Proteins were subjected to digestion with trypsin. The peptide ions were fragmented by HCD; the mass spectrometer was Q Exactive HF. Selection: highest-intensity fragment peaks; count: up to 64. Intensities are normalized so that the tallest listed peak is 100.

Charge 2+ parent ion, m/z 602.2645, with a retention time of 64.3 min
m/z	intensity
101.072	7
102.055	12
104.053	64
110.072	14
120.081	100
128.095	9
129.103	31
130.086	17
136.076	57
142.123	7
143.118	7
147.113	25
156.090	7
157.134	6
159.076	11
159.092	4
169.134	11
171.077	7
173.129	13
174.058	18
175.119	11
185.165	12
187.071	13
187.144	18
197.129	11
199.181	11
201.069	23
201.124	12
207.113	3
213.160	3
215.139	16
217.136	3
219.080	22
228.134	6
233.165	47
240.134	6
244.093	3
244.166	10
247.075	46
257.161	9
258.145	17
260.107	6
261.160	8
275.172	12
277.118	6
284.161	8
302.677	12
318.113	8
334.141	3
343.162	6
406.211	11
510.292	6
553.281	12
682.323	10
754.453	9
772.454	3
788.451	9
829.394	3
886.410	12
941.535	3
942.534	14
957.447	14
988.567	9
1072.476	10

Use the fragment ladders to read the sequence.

The uncharged mass of the precursor at m/z 602.2645 (2+) is 1202.514 Da.

y ions in order from the C-terminus, measured from water plus a proton (19.018):
y1 147.113: +128.095 = K
y2 275.172: +128.059 = Q
y3 406.211: +131.039 = M
y4 553.281: +147.070 = F
y5 682.323: +129.042 = E
y6 829.394: +147.071 = F
y7 886.410: +57.016 = G
y8 957.447: +71.037 = A
y9 1072.476: +115.029 = D
Whole peptide (MH+) minus the last y ion: 131.05 = M

b series, reading in from the N-terminus, initial value a proton (1.007):
b2 247.075: +246.068 = a gap that may be D + M (this step gives no order)
b3 318.113: +71.038 = A

The peptide in the match is MDAGFEFMQK, at 1202.510 Da by calculation.

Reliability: secure, 99%
Annotated peaks: Q immonium 101.072, E immonium 102.055, M immonium 104.053, F immonium 120.081, y1-H2O 129.103, y1-NH3 130.086, y1 147.113, int DA-CO 159.076, int DA 187.071, a2 219.080, int DAG 244.093, b2 247.075, y2-H2O 257.161, y2-NH3 258.145, int MQ 260.107, y2 275.172, int FE 277.118, b3 318.113, int GFE 334.141, y3 406.211, y4 553.281, y5 682.323, y6 829.394, y7 886.410, y8 957.447, y9 1072.476